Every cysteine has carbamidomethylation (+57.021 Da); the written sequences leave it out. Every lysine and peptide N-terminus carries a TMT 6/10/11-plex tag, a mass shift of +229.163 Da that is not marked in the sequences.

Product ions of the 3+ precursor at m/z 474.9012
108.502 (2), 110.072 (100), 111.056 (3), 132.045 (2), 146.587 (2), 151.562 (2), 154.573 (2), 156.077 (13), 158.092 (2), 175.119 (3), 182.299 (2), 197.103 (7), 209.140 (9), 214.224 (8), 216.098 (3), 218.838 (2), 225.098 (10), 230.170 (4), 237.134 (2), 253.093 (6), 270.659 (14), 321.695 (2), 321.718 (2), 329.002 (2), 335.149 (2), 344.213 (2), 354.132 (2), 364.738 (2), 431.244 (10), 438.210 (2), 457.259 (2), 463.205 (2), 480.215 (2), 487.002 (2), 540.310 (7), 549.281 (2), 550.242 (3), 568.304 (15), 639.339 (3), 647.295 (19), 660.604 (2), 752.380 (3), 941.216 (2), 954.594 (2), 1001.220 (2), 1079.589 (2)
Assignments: y1 (175.119), y2 (335.149), y3 (463.205), y4 (550.242), y5 (647.295), b1 (344.213), b2 (431.244), b3 (568.304), b4 (639.339), y1-NH3 (158.092), a3 (540.310), int. SH-CO (197.103), int. SQ (216.098), int. SH (225.098), immonium H (110.072), whole tag (230.170)
Top hit: NSHAHPSQCR (prob. 0.99)
PTMs: only the fixed ones
Formula: C54[13C]4H92N21[15N]O18S
Theoretical neutral mass: 1421.6785 Da
Precursor error: +2.3 ppm
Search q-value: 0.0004

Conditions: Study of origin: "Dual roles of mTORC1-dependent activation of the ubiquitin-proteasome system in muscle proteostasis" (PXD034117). The analysed material came from Mus musculus. Recorded for this sample: material: skeletal muscle. Digestion: trypsin. What were the spectra measured on? Q Exactive HF.